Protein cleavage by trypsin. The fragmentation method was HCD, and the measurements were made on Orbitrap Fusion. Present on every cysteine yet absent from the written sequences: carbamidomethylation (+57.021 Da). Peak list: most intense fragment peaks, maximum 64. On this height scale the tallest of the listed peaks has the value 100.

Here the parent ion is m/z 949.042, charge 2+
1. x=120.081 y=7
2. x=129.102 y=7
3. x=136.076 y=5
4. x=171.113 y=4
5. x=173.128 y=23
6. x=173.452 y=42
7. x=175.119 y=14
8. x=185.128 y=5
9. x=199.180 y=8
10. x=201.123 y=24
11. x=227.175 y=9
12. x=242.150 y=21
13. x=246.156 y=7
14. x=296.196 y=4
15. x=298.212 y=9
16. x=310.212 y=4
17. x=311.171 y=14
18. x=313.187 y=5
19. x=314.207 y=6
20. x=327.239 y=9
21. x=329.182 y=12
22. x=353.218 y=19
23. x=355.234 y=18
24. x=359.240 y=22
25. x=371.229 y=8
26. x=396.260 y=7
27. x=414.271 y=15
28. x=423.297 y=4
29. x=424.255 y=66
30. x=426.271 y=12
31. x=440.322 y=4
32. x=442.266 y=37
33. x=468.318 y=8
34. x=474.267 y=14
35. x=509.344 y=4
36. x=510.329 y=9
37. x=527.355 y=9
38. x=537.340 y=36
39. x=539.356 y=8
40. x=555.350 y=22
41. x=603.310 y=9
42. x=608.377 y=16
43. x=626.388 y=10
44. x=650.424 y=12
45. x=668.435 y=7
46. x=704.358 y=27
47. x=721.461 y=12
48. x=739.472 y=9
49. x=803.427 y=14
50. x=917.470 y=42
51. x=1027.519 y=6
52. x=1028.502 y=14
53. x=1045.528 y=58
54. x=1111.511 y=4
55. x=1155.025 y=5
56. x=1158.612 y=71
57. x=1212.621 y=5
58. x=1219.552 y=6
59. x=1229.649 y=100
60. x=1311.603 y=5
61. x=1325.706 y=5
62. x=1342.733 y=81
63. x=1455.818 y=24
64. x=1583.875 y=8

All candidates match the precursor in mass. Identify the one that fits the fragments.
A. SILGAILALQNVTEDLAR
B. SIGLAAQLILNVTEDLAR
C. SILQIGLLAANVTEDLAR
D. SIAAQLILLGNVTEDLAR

Chosen: A (SILGAILALQNVTEDLAR). The counts of b and y ions that match are 21 for A, 12 for B, 15 for C and 9 for D.

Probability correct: 99%
Fragment ions: 171.113 = internal LG; 173.128 = a2+; 175.119 = y1+; 185.128 = internal AI; 199.180 = internal IL-CO; 201.123 = b2+; 227.175 = internal IL; 242.150 = internal LQ; 246.156 = y2+; 296.196 = b3-H2O+; 298.212 = internal AIL; 313.187 = internal ALQ; 314.207 = b3+; 353.218 = b4-H2O+; 355.234 = internal ILGA; 359.240 = y3+; 371.229 = b4+; 414.271 = a5+; 424.255 = b5-H2O+; 426.271 = internal LALQ; 442.266 = b5+; 474.267 = y4+; 527.355 = a6+; 537.340 = b6-H2O+; 555.350 = b6+; 603.310 = y5+; 650.424 = b7-H2O+; 668.435 = b7+; 704.358 = y6+; 721.461 = b8-H2O+; 739.472 = b8+; 803.427 = y7+; 917.470 = y8+; 1027.519 = y9-H2O+; 1028.502 = y9-NH3+; 1045.528 = y9+; 1158.612 = y10+; 1212.621 = y11-NH3+; 1229.649 = y11+; 1325.706 = y12-NH3+; 1342.733 = y12+; 1455.818 = y13+; 1583.875 = y15+